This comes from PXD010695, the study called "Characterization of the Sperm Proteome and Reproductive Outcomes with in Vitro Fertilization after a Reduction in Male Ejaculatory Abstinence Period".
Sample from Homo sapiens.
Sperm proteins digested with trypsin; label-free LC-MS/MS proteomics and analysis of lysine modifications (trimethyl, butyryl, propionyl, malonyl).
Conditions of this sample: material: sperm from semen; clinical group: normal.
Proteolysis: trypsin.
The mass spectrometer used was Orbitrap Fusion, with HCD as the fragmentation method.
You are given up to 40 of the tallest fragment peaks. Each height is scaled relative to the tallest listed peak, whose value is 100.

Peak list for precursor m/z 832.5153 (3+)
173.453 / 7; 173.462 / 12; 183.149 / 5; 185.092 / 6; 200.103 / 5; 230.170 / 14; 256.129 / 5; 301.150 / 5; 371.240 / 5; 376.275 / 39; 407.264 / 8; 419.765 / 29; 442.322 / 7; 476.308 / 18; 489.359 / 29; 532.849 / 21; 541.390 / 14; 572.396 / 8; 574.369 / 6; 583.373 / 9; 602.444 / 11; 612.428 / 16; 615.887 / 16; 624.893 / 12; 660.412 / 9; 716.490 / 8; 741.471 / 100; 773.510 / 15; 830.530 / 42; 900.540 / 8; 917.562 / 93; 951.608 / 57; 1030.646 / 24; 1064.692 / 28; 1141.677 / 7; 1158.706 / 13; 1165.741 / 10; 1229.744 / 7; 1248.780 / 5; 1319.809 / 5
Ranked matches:
1. [TMT6plex]-VLVAEPLLTTAQISGGNLLK[TMT6plex]	confident, 99%
PTMs: a TMT 6/10/11-plex tag on the N-terminus and a TMT 6/10/11-plex tag on K20 | Formula: C108[13C]8H201N25[15N]2O32 | Precursor error: +4.0 ppm | Order not fixed by the main ion series: V1-L2, P6-L7
Explained peaks:
200.103 → int(AQ)
230.170 → tag ion
301.150 → int(TAQ)
376.275 → y1
442.322 → b2
489.359 → y2
541.390 → b3
602.444 → y3
612.428 → b4
716.490 → y4
741.471 → b5
773.510 → y5
830.530 → y6
900.540 → y7-17
917.562 → y7
951.608 → b7
1030.646 → y8
1064.692 → b8
1141.677 → y9-17
1158.706 → y9
1165.741 → b9
1229.744 → y10
1248.780 → b10-18
1319.809 → b11-18